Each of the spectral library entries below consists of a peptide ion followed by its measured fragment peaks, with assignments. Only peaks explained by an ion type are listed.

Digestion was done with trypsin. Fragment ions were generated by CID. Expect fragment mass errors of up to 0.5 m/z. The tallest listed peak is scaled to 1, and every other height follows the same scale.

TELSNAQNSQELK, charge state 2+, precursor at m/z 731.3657
231.2; 0.063 <b2>
260.3; 0.063 <y2>
344.2; 0.119 <b3>
371.3; 0.076 <y3-18>
389.2; 0.038 <y3>
500.3; 0.038 <y4-17>
527.3; 0.030 <b5-18>
528.1; 0.045 <b5-17>
598.1; 0.058 <b6-18>
599.3; 0.212 <b6-17>
604.4; 0.173 <y5>
616.5; 0.699 <y11^2 or b6>
718.4; 0.169 <y6>
719.6; 0.066 <y6 iso1>
722.7; 1.000 <precursor-18^2>
744.3; 0.035 <b7>
841.3; 0.034 <b8-17>
846.4; 0.261 <y7>
847.5; 0.082 <y7 iso1>
858.4; 0.097 <b8>
859.2; 0.031 <b8 iso1>
917.3; 0.231 <y8>
918.3; 0.093 <y8 iso1>
945.3; 0.055 <b9>
1031.4; 0.181 <y9>
1032.4; 0.070 <y9 iso1>
1056.5; 0.031 <b10-17>
1073.5; 0.107 <b10>
1101.5; 0.035 <y10-17>
1118.5; 0.399 <y10>
1119.4; 0.199 <y10 iso1>
1202.5; 0.123 <b11>
1231.7; 0.044 <y11>
1315.4; 0.171 <b12>
1316.5; 0.165 <b12 iso1>
Chance of being right: 99%

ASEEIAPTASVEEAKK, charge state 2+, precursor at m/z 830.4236
346.1; 0.032 <y3>
399.3; 0.024 <b4-18>
417.2; 0.047 <b4>
502.3; 0.045 <a5>
512.2; 0.088 <b5-18>
573.3; 0.029 <a6>
583.2; 0.057 <b6-18>
584.2; 0.025 <b6-18 iso1>
601.2; 0.124 <b6>
622.4; 0.032 <y12^2>
790.5; 0.055 <y7>
791.4; 0.026 <y7 iso1>
821.2; 0.143 <precursor-18^2>
861.5; 0.044 <y8>
1041.6; 0.053 <y10-18>
1059.6; 1.000 <y10>
1060.6; 0.390 <y10 iso1>
1112.7; 0.023 <y11-18>
1130.7; 0.429 <y11>
1131.6; 0.195 <y11 iso1>
1243.8; 0.040 <y12>
Chance of being right: 99%

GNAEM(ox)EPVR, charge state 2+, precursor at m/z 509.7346
172.1; 0.138 <b2>
175.1; 0.315 <y1>
226.2; 0.102 <b3-17>
243.2; 0.152 <b3>
355.2; 0.238 <b4-17>
371.3; 0.613 <y3>
372.2; 0.211 <b4>
424.3; 0.856 <y7^2>
481.3; 0.167 <y8^2>
631.3; 0.164 <b6-17>
647.3; 1.000 <y5>
648.3; 0.328 <b6>
776.4; 0.730 <y6>
777.5; 0.227 <y6 iso1>
827.4; 0.108 <b8-17>
844.4; 0.182 <b8>
847.4; 0.538 <y7>
848.4; 0.139 <y7 iso1>
Chance of being right: 99%

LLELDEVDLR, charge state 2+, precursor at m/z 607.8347
227.1; 0.183 <b2>
288.2; 0.222 <y2>
356.2; 0.197 <b3>
403.3; 0.195 <y3>
441.3; 0.082 <a4>
469.3; 0.161 <b4>
494.7; 0.096 <y8^2>
502.3; 0.136 <y4>
551.4; 0.151 <y9^2>
584.4; 0.129 <b5>
598.4; 0.456 <precursor-18^2>
631.4; 0.197 <y5>
713.3; 0.080 <b6>
746.4; 0.598 <y6>
747.4; 0.103 <y6 iso1>
812.5; 0.088 <b7>
859.5; 0.554 <y7>
860.6; 0.087 <y7 iso1>
927.5; 0.170 <b8>
928.5; 0.055 <b8 iso1>
970.5; 0.051 <y8-18>
988.5; 1.000 <y8>
989.6; 0.204 <y8 iso1>
1040.6; 0.060 <b9>
1101.5; 0.107 <y9>
Chance of being right: 99%

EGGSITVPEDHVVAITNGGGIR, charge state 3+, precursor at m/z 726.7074
426.3; 0.028 <b5-18>
459.3; 0.027 <y5>
573.3; 0.036 <y6>
626.5; 0.149 <b7-18>
627.4; 0.021 <b7-18 iso1>
644.3; 0.021 <b7>
674.4; 0.097 <y7>
768.2; 1.000 <y15^2>
787.6; 0.036 <y8>
817.7; 0.257 <y16^2>
858.6; 0.071 <y9>
868.2; 0.627 <y17^2>
924.8; 0.127 <y18^2>
957.7; 0.037 <y10>
Chance of being right: 99%

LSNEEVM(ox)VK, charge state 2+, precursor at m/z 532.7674
201.0; 0.079 <b2>
246.2; 0.050 <y2>
393.2; 0.205 <y3>
427.2; 0.054 <b4-17>
432.7; 0.419 <y7^2>
444.2; 0.165 <b4>
476.1; 0.106 <y8^2>
492.2; 0.273 <y4>
493.1; 0.050 <y4 iso1>
523.9; 1.000 <precursor-18^2>
573.2; 0.060 <b5>
621.3; 0.419 <y5>
622.3; 0.082 <y5 iso1>
672.2; 0.059 <b6>
750.4; 0.202 <y6>
751.4; 0.052 <y6 iso1>
819.3; 0.039 <b7>
864.4; 0.577 <y7>
865.4; 0.103 <y7 iso1>
901.4; 0.038 <b8-17>
918.5; 0.070 <b8>
934.4; 0.043 <y8-17>
951.4; 0.216 <y8>
952.5; 0.038 <y8 iso1>
Chance of being right: 99%